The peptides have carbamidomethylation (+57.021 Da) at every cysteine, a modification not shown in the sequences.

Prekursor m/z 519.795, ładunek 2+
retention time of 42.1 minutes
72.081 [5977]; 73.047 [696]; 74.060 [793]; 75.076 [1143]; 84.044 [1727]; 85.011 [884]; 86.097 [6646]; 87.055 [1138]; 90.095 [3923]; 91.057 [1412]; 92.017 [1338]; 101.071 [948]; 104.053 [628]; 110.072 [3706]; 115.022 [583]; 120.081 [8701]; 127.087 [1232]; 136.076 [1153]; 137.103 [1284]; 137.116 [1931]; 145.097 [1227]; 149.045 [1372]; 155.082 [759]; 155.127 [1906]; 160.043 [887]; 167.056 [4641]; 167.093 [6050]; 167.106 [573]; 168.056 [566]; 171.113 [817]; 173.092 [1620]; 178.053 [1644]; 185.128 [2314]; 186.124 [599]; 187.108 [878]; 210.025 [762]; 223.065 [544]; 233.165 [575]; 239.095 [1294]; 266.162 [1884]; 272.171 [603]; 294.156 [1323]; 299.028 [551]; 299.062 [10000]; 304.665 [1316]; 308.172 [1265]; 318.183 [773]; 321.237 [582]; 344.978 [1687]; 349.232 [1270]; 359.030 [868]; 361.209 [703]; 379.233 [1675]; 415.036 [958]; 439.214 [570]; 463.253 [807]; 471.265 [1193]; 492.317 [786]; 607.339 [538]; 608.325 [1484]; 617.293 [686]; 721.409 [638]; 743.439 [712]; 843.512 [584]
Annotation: {"74.060": "T immonium", "86.097": "L/I immonium", "110.072": "H immonium", "120.081": "F immonium", "137.116": "y1-H2O", "155.127": "y1", "171.113": "b2", "304.665": "y6^2+", "318.183": "b3", "361.209": "y7^2+", "463.253": "y9^2+", "471.265": "y5", "608.325": "y6", "721.409": "y7"}
Putative peptide: LGFLHSGTAK(+8.01) (prob. 75%)
Measured neutral mass: 1037.575 Da

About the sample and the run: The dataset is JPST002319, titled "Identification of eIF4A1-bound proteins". Taxon: Homo sapiens. The sample: strain: HEK293; material: cells; extract: streptavidin pulldown; silac mix: light naive cells vs heavy SBP-tagged eIF4A1-expressing cells. Digest: trypsin. Instrument for these spectra: Q Exactive.